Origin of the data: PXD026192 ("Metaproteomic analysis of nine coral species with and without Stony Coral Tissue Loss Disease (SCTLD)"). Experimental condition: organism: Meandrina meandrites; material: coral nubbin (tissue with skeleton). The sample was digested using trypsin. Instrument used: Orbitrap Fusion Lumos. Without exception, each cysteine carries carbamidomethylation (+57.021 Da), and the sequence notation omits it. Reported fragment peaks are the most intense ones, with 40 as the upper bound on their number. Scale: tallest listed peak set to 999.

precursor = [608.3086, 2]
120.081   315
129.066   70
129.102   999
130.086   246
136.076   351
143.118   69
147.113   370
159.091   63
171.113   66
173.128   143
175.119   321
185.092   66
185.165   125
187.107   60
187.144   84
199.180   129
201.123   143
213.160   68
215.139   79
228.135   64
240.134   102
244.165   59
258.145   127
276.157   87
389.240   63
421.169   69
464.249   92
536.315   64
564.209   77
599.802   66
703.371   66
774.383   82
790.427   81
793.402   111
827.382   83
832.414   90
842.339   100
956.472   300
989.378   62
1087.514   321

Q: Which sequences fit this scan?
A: KMYEQFLEK, 99%

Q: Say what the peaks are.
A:
m/z 120.081: Imm-F
m/z 129.102: y(1)-H2O
m/z 130.086: y(1)-NH3
m/z 136.076: Imm-Y
m/z 147.113: y(1)
m/z 258.145: y(2)-H2O
m/z 276.157: y(2)
m/z 389.240: y(3)
m/z 421.169: int YEQ
m/z 536.315: y(4)
m/z 599.802: prec-NH3 2+
m/z 793.402: y(6)
m/z 827.382: b(6)
m/z 956.472: y(7)
m/z 1087.514: y(8)

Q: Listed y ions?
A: y1, y2, y3, y4, y6, y7 and y8.

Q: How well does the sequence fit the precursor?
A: By calculation the m/z is 608.3075, which means an error of +1.7 ppm.